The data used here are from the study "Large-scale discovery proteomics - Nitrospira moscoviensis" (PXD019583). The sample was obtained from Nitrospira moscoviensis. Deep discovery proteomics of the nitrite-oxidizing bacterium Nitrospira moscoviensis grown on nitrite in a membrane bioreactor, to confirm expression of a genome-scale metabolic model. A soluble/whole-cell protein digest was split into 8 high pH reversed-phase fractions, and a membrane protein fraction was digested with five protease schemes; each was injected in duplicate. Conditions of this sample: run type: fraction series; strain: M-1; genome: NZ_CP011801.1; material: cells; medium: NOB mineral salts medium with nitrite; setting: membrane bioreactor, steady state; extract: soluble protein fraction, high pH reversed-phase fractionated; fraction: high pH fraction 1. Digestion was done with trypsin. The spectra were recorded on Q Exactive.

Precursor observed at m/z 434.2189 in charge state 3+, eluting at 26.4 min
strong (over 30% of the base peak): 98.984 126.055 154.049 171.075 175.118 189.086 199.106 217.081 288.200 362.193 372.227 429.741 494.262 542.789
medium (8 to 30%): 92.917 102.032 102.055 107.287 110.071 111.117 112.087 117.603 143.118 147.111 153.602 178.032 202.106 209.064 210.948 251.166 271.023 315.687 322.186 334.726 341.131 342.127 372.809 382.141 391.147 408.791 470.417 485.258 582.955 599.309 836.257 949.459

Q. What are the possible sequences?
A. SEPEDIEAVRR - near certain

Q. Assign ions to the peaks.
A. 102.06 immonium E; 112.09 immonium R-NH3; 175.12 y1; 189.09 a2; 217.08 b2; 251.17 y4 2+; 315.69 y5 2+; 342.13 int. PED; 362.19 y9 3+; 372.23 y6 2+; 429.74 y7 2+; 485.26 y8-H2O 2+; 494.26 y8 2+; 542.79 y9 2+